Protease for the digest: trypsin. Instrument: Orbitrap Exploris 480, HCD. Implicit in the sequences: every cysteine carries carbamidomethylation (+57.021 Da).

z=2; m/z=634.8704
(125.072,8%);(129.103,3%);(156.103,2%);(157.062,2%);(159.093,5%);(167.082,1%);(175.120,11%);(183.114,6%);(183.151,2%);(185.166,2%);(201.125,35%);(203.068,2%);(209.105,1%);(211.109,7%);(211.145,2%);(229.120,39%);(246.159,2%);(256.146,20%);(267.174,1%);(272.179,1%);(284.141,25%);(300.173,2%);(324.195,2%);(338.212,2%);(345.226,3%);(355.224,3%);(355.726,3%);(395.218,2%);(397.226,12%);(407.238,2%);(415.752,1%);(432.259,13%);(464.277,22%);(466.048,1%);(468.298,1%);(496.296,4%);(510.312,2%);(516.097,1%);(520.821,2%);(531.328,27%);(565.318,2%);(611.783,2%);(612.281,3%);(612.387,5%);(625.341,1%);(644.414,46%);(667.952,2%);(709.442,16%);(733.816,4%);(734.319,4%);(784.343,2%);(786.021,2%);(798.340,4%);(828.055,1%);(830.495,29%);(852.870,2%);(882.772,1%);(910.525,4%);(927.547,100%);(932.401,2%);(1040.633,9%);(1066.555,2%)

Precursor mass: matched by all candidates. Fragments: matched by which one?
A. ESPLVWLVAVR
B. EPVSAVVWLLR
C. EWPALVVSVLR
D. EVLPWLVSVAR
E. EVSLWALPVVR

Option: D; peptide: EVLPWLVSVAR.

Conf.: near certain
What each peak is:
159.093  immonium W
175.120  y(1)
183.151  int LP-28
201.125  a(2)
211.109  b(2)-18
211.145  int LP
229.120  b(2)
246.159  y(2)
256.146  int PW-28
272.179  int WL-28
284.141  int PW
300.173  int WL
324.195  b(3)-18
345.226  y(3)
397.226  int LPW
407.238  y(7)-17^2
415.752  y(7)^2
432.259  y(4)
464.277  y(8)^2
496.296  int VLPW
510.312  int LPWL
520.821  y(9)^2
531.328  y(5)
625.341  b(5)
644.414  y(6)
830.495  y(7)
910.525  y(8)-17
927.547  y(8)
1040.633  y(9)